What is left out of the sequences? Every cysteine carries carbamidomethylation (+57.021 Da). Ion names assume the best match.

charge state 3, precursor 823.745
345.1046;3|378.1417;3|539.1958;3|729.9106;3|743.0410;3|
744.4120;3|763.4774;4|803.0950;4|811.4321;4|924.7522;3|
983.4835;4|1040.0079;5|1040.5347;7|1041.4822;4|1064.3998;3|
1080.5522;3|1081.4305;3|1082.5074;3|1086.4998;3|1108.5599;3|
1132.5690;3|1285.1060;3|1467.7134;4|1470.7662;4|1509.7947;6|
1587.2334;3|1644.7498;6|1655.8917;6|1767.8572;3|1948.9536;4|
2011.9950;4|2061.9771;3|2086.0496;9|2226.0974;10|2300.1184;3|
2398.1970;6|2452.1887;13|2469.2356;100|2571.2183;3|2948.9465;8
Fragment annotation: y9 = 1132.5690; y12 = 1470.7662; y14 = 1655.8917; y18 = 2086.0496; y21 = 2398.1970; b20-H2O++ = 1082.5074; precursor = 2469.2356
Ranked matches:
- APSQDSLDGKPLQEQMDDLLLR	90%
Calculated monoisotopic mass: 2468.2217 Da; Explained intensity: 49%; Bonds covered: 5 of 21; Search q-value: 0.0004; Protein's organism: Mus musculus

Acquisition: Sample species: Mus musculus. Sample details: material: sperm from caudal epididymis; time: 8 weeks old; multiplexed genotypes: Tmem232 knockout and wild type. Digested with trypsin. The measurements were made on timsTOF Pro. Fragment peaks have been charge-reduced to 1+ wherever their charge could be determined.